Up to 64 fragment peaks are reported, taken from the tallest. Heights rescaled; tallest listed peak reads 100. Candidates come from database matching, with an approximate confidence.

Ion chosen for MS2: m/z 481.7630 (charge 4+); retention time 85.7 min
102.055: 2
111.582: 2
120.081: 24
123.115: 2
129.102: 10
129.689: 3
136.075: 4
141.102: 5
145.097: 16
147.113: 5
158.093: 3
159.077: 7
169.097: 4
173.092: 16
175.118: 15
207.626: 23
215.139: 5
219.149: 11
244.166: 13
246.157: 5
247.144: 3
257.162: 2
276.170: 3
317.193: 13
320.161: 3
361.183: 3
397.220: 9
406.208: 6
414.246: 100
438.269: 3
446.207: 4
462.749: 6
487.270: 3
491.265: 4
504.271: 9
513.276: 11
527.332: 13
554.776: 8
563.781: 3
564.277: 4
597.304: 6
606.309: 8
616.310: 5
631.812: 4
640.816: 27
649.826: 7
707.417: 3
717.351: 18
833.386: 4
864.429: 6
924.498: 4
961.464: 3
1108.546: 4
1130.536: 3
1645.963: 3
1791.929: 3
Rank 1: TAFKPHELTE[Carbamidomethyl]SVLPAAR (0.90)
Modifications: carbamidomethylation on E10 | Calculated mass: 1923.0214 Da | Precursor error: +0.8 ppm | Backbone bonds with an ion: 12 of 16 | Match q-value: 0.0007 | Species: Saccharomyces cerevisiae
Matched peaks:
102.055: 2 <imm(E)>
111.582: 2 <?>
120.081: 24 <imm(F)>
123.115: 2 <?>
129.102: 10 <?>
129.689: 3 <?>
136.075: 4 <?>
141.102: 5 <internal PA-CO>
145.097: 16 <a2>
147.113: 5 <?>
158.093: 3 <y1-NH3>
159.077: 7 <?>
169.097: 4 <internal PA>
173.092: 16 <b2>
175.118: 15 <y1>
207.626: 23 <y4++>
215.139: 5 <internal LT>
219.149: 11 <?>
244.166: 13 <?>
246.157: 5 <y2>
247.144: 3 <?>
257.162: 2 <?>
276.170: 3 <internal FK>
317.193: 13 <y3>
320.161: 3 <b3>
361.183: 3 <?>
397.220: 9 <y4-NH3>
406.208: 6 <b7++>
414.246: 100 <y4>
438.269: 3 <?>
446.207: 4 <?>
462.749: 6 <b8++>
487.270: 3 <?>
491.265: 4 <?>
504.271: 9 <b13+++>
513.276: 11 <b9++>
527.332: 13 <y5>
554.776: 8 <?>
563.781: 3 <?>
564.277: 4 <?>
597.304: 6 <b10-H2O++>
606.309: 8 <b10++>
616.310: 5 <?>
631.812: 4 <?>
640.816: 27 <b11-H2O++>
649.826: 7 <b11++>
707.417: 3 <?>
717.351: 18 <?>
833.386: 4 <?>
864.429: 6 <?>
924.498: 4 <b8>
961.464: 3 <?>
1108.546: 4 <?>
1130.536: 3 <?>
1645.963: 3 <?>
1791.929: 3 <?>

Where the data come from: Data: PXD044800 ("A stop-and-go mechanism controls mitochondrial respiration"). Species of origin: Saccharomyces cerevisiae. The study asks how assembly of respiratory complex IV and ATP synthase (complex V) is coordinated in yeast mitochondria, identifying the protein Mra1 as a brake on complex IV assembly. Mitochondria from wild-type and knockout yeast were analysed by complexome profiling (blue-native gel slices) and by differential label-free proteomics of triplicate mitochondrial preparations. Recorded for this sample: material: mitochondria. For digestion, trypsin was used. What were the spectra measured on? Orbitrap Exploris 480.